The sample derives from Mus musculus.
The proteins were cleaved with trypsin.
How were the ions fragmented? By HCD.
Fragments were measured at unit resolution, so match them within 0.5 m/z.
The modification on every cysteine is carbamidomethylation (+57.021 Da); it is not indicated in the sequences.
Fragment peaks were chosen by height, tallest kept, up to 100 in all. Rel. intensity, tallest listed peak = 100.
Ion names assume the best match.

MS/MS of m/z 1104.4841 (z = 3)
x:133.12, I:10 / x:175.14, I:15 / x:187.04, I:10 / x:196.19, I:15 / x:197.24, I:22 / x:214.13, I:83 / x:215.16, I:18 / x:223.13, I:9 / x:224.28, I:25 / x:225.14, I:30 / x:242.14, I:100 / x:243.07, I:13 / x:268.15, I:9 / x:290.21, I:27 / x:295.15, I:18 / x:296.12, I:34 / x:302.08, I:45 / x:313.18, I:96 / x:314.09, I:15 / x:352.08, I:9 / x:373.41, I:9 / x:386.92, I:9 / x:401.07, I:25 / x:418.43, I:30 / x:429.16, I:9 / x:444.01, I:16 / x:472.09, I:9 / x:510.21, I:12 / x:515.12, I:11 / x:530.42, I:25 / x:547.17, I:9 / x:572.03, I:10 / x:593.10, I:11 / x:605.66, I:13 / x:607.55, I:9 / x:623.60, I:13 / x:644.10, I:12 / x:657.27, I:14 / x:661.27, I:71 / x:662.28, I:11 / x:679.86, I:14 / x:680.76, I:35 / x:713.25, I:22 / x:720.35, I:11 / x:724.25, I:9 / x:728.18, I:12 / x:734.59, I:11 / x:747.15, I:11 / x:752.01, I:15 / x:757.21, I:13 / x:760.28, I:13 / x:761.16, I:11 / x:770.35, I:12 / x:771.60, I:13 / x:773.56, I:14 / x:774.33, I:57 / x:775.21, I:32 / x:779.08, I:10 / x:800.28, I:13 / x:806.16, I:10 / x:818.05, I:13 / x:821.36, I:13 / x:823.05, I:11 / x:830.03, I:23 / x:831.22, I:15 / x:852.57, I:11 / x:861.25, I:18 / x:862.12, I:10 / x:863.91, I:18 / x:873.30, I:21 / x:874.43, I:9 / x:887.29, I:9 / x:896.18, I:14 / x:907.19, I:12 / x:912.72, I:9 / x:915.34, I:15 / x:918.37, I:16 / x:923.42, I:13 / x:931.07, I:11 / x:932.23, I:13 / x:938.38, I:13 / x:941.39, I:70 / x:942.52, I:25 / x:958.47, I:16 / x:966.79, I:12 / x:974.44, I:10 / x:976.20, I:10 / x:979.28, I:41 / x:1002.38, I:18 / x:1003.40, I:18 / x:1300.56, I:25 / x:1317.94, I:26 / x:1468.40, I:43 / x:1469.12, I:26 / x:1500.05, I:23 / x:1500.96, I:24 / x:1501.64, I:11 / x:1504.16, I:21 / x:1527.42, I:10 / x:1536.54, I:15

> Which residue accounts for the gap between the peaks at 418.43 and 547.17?
Gap of 128.74 observed, consistent with residue mass 129.04 for glutamate (E).

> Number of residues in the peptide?
Its length is 29 residues.

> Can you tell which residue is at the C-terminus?
R, arginine.

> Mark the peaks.
y(1) +R at 175.14 | y(2) +D at 290.21 | y(3) +K at 418.43 | y(4) +E at 547.17 | y(5) +N at 661.27 | y(6) +I at 774.33 | y(7) +V at 873.30 | y(8) +E at 1002.38 | y(12)++ at 680.76 | y(14)++ +DC at 818.05 | y(16)++ +CS at 941.39 | y(26)++ at 1500.05 | b(2) +QL at 242.14 | b(3) +A at 313.18 | b(7) at 713.25 | y(13)-H2O at 1501.64 | b(2)-NH3 at 225.14 | b(3)-H2O at 295.15 | b(3)-NH3 at 296.12 | a(2) at 214.13 | y(5) 13C at 662.28 | y(6) 13C at 775.21 | y(7) 13C at 874.43

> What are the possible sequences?
QLAPGM(ox)VQQM(ox)QSVCSDCNGEGEVINEKDR
Est. probability: 0.98

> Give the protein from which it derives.
DnaJ homolog subfamily A member 2 (Dnaja2, Q9QYJ0), residues 173 to 201.